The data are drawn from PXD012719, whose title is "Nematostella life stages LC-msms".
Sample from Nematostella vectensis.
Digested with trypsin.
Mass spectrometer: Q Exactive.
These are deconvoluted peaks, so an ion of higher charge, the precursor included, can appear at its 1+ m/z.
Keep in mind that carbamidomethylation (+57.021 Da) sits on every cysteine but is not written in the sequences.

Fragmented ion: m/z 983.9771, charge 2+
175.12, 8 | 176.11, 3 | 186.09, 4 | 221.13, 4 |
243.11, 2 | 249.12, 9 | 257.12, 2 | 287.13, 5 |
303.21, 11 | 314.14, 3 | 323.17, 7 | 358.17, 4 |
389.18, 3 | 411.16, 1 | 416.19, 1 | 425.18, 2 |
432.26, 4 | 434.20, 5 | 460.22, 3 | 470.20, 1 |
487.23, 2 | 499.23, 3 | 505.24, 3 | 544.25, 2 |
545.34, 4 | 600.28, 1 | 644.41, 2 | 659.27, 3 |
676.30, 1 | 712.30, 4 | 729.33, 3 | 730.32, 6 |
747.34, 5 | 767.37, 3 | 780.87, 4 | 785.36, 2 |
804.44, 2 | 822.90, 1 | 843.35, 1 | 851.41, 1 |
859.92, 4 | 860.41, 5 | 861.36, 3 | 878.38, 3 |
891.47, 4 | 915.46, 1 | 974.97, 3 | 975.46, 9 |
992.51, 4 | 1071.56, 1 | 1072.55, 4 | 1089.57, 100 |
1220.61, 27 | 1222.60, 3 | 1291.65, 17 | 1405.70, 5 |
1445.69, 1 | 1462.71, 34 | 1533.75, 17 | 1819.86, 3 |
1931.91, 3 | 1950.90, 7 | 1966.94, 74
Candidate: FTGQAGNAMPTSCVLEKR (99%)
Modifications: only the fixed ones; Theoretical neutral mass: 1965.9401 Da; Mass error: -0.2 ppm; Neutral mass: 1965.940 Da; Order not fixed by the main ion series: G3-Q4
Identified fragments: 175.12 -> y1 | 186.09 -> int GQ | 221.13 -> a2 | 243.11 -> int AGN | 249.12 -> b2 | 257.12 -> int GQA | 287.13 -> int TGQ | 303.21 -> y2 | 314.14 -> int GQAG | 358.17 -> int TGQA | 416.19 -> b4-H2O | 432.26 -> y3 | 434.20 -> b4 | 487.23 -> b5-H2O | 505.24 -> b5 | 544.25 -> b6-H2O | 545.34 -> y4 | 644.41 -> y5 | 659.27 -> b7-NH3 | 676.30 -> b7 | 729.33 -> b8-H2O | 730.32 -> b8-NH3 | 747.34 -> b8 | 767.37 -> y14 2+ | 804.44 -> y6 | 822.90 -> y15-NH3 2+ | 851.41 -> y16-NH3 2+ | 859.92 -> y16 2+ | 861.36 -> b9-NH3 | 878.38 -> b9 | 891.47 -> y7 | 974.97 -> p-H2O 2+ | 975.46 -> p-NH3 2+ | 992.51 -> y8 | 1071.56 -> y9-H2O | 1072.55 -> y9-NH3 | 1089.57 -> y9 | 1220.61 -> y10 | 1291.65 -> y11 | 1405.70 -> y12 | 1445.69 -> y13-NH3 | 1462.71 -> y13 | 1533.75 -> y14 | 1819.86 -> y17 | 1966.94 -> p